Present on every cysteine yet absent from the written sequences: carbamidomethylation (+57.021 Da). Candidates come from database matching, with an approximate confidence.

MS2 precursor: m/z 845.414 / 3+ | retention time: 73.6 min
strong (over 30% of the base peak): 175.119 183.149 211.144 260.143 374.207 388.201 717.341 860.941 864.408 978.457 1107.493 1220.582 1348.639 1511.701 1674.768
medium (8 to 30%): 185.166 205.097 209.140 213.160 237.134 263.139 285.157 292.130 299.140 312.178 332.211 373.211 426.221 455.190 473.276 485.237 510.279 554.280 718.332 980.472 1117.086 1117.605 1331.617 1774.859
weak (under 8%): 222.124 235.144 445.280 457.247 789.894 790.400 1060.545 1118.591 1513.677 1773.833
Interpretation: MKQPIYVYYQLENFYQNHR - near certain, 99%
Modified residues: none | Share of listed intensity explained: 74% | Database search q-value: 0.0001 | Precursor neutral mass: 2533.220 Da
Labelled peaks: {"y1": 175.119, "PI-CO internal": 183.149, "PI internal": 211.144, "YV-CO internal": 235.144, "b2": 260.143, "YV internal": 263.139, "YQ internal": 292.130, "y2": 312.178, "PIY internal": 374.207, "b3": 388.201, "y3": 426.221, "YYQ internal": 455.190, "PIYV internal": 473.276, "QLEN internal": 485.237, "y4": 554.280, "y5": 717.341, "y6": 864.408, "y7": 978.457, "y8": 1107.493, "y9": 1220.582, "y10-NH3": 1331.617, "y10": 1348.639, "y11": 1511.701, "y12": 1674.768, "y13": 1773.833}

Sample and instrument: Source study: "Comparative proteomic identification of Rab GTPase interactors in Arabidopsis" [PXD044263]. Material from Arabidopsis thaliana was analysed. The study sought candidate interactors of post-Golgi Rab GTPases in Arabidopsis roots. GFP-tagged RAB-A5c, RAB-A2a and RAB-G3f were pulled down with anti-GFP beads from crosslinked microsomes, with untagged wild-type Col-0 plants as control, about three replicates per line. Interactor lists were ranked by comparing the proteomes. Sample conditions: strain: Col-0; material: roots; treatment: naphthyl acetic acid; dose: 5 µM; time: 3 days after treatment (17 days growth); medium: 0.3x Murashige and Skoog, 1% sucrose, liquid; extract: anti-GFP co-immunoprecipitation of crosslinked microsomes. The proteins were cleaved with trypsin. These spectra were measured on Q Exactive.